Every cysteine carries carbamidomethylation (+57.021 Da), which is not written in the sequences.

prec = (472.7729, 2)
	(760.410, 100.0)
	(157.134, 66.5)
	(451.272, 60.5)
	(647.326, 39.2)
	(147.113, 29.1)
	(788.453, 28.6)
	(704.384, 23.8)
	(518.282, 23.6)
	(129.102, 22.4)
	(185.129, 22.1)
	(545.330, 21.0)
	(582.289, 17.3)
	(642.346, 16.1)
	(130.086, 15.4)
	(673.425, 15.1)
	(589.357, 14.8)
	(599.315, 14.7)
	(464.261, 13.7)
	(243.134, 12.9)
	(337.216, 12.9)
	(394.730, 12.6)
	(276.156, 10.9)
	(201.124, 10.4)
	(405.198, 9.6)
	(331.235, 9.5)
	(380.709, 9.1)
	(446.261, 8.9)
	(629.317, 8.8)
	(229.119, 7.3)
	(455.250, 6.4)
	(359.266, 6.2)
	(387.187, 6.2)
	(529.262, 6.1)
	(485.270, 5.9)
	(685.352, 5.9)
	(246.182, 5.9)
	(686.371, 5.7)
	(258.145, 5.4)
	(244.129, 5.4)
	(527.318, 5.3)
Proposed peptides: {"(+43.01)-LDKVDAIK": "90%"}
PTMs: carbamylation on the N-terminus
Elemental formula: C41H73N11O14
Precursor mass error: -2.7 ppm
Bond coverage: 7 of 7
Measured neutral mass: 943.531 Da
Order not shown by the fragments: none
Marked peaks: 129.102 = a1, 130.086 = y1-NH3, 147.113 = y1, 244.129 = a2, 331.235 = y3, 337.216 = y6²⁺, 394.730 = y7²⁺, 446.261 = y4, 464.261 = precursor-NH3²⁺, 527.318 = y5-H2O, 545.330 = y5, 673.425 = y6, 685.352 = b6, 788.453 = y7
Probable co-eluting peptide: ALLEIEEK, charge 2, m/z 472.77; its peaks: 185.129 = b2, 276.156 = y2, 405.198 = y3, 518.282 = y4, 647.326 = y5, 760.410 = y6

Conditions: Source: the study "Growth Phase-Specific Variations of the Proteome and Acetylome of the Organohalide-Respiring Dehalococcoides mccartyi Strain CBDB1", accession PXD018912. The sample is from Dehalococcoides mccartyi CBDB1. Sample details: strain: CBDB1; material: cells; medium: carbonate-buffered synthetic medium with acetate, hydrogen and 1,2,3-trichlorobenzene. Peptides were generated by digestion with trypsin.